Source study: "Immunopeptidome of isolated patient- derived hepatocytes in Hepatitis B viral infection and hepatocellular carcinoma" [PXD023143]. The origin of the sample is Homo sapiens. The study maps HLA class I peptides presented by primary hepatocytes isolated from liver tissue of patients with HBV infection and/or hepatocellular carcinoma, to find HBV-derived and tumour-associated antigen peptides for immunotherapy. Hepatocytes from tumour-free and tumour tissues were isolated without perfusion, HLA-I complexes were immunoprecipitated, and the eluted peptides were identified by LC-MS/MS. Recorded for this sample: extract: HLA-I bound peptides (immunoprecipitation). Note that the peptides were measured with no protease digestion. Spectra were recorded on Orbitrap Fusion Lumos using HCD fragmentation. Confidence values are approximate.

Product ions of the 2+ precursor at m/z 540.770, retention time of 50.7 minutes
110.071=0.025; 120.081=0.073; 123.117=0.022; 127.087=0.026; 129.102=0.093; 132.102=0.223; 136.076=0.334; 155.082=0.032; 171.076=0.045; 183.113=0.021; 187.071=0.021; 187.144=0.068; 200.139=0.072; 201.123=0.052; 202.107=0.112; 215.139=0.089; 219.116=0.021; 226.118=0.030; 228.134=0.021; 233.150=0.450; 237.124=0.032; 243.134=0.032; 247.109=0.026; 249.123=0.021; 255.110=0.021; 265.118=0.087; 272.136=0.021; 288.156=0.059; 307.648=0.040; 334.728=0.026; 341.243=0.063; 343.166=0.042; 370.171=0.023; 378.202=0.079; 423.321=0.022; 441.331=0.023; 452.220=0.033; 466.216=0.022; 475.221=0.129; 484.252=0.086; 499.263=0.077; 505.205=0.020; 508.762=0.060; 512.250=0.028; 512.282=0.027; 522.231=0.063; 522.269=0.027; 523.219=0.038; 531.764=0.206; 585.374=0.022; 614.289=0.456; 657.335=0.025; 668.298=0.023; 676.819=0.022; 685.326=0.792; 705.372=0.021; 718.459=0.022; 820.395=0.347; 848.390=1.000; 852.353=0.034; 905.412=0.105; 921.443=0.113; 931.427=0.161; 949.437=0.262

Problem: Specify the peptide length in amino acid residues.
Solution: 9 residues in total.

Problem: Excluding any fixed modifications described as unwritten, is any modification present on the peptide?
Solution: No, there is none to report.

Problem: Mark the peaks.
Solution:
m/z 132.102: y1+
m/z 233.150: y2+
m/z 272.136: b2+
m/z 499.263: b4+
m/z 614.289: b5+
m/z 307.648: b5++
m/z 685.326: b6+
m/z 343.166: b6++
m/z 848.390: b7+
m/z 949.437: b8+
m/z 475.221: b8++
m/z 215.139: y2-H2O+
m/z 378.202: y3-H2O+
m/z 255.110: b2-NH3+
m/z 668.298: b6-NH3+
m/z 931.427: b8-H2O+
m/z 466.216: b8-H2O++
m/z 657.335: a6+
m/z 820.395: a7+
m/z 921.443: a8+
m/z 531.764: prec-H2O++
m/z 187.071: int(DA)
m/z 200.139: int(VQ-CO)
m/z 228.134: int(VQ)
m/z 237.124: int(YT-CO)
m/z 247.109: int(YT-H2O)
m/z 265.118: int(YT)
m/z 136.076: imm Y

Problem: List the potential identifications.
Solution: DRVQDAYTL
Probability: 99%

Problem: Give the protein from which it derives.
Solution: Histidine ammonia-lyase (HAL, P42357), residues 389 to 397.

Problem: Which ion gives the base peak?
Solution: It is b7+ at m/z 848.390: the first 7 residues (DRVQDAY), charge 1+.

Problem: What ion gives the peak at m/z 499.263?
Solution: m/z 499.263 represents b4+, namely the first 4 residues (DRVQ), charge 1+.